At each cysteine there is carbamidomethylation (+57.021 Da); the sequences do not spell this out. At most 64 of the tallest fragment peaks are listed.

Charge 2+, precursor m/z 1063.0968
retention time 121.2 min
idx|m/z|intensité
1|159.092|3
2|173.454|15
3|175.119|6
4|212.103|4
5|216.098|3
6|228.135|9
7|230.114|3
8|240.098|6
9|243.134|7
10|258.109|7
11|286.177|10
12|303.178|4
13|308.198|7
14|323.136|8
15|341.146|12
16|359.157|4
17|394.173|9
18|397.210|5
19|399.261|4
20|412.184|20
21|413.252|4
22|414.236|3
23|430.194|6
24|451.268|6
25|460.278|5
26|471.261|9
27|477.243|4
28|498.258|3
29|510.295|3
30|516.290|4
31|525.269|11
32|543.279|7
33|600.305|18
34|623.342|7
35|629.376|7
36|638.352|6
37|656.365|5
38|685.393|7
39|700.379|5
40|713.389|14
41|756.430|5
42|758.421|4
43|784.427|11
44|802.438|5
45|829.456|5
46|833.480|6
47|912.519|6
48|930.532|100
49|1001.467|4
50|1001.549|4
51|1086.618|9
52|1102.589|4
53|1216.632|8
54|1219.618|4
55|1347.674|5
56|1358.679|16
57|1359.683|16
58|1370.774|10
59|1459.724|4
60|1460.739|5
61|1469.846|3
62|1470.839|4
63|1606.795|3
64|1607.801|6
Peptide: EQTALLVGGGIGVPPLYELAK, almost certain
Formula: C98H161N23O29
Explained intensity: 58%
Cleavages seen: 11 of 20
Protein: Dihydroorotate dehydrogenase B (NAD(+)), electron transfer subunit (pyrK, P58884)
Neutral mass: 2124.179 Da
Order taken from the database: E1-Q2, G8-I11, G12-V13, P15-L16, E18-K21
Peak identities: 930.532: y8, 412.184: b4-H2O, 600.305: int(PPLYE), 713.389: int(PPLYEL), 341.146: b3-H2O, 525.269: b5-H2O, 1370.774: y14, 286.177: int(TAL), 471.261: int(PPLY), 1086.618: y10, 543.279: b5, 308.198: int(PPL), 258.109: b2, 623.342: y5, 243.134: int(EL), 833.480: y7, 240.098: b2-H2O, 638.352: b6-H2O, 430.194: b4, 912.519: y8-H2O, 460.278: y4, 656.365: b6, 399.261: int(TALL), 1470.839: y15+i, 359.157: b3, 230.114: a2, 1469.846: y15, 414.236: int(QTAL)
Likely co-fragmented peptide: INVTGANSTGVYNTGEFLMNTATAEINVAGR (3+, m/z 1062.52): 175.119: y1, 228.135: b2, 303.178: y3, 516.290: y5, 629.376: y6, 758.421: y7, 829.456: y8, 1102.589: y11, 1216.632: y12, 1347.674: y13

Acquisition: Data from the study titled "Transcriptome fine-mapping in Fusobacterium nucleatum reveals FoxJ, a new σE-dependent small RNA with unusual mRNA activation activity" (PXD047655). Sample species: Fusobacterium nucleatum subsp. nucleatum ATCC 23726. Recorded for this sample: strain: ATCC 23726; material: cells; genome: NZ_CP028109.1. The digesting enzyme was trypsin. Run on Orbitrap Fusion, fragmented with HCD.